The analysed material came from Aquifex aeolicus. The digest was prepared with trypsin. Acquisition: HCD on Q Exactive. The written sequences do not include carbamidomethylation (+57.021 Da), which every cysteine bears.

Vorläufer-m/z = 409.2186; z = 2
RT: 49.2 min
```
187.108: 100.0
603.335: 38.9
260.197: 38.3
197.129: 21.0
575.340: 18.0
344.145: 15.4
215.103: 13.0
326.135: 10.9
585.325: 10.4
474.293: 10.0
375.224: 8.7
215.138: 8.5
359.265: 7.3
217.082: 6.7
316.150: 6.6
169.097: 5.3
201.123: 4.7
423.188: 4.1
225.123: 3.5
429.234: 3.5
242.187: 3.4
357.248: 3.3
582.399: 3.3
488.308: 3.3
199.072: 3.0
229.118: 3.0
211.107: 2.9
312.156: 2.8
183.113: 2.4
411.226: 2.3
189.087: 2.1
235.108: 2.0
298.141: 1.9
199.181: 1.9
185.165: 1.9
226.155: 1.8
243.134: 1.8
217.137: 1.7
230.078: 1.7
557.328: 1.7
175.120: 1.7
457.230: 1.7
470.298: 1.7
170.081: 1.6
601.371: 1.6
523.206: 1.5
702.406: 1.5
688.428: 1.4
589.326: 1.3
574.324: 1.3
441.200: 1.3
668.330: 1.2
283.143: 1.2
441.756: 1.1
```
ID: DVEVDIK - near certain, 99%
Theoretical neutral mass: 816.4229 Da | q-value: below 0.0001 | Protein: Large ribosomal subunit protein bL9 (rplI, O67830) | Measured neutral mass: 816.423 Da
Marked peaks:
- 187.108: a2
- 201.123: VE-CO internal
- 211.107: VE-H2O internal
- 215.103: b2
- 229.118: VE internal
- 242.187: y2-H2O
- 260.197: y2
- 316.150: a3
- 326.135: b3-H2O
- 344.145: b3
- 375.224: y3
- 457.230: EVDI internal
- 474.293: y4
- 585.325: y5-H2O
- 603.335: y5
- 702.406: y6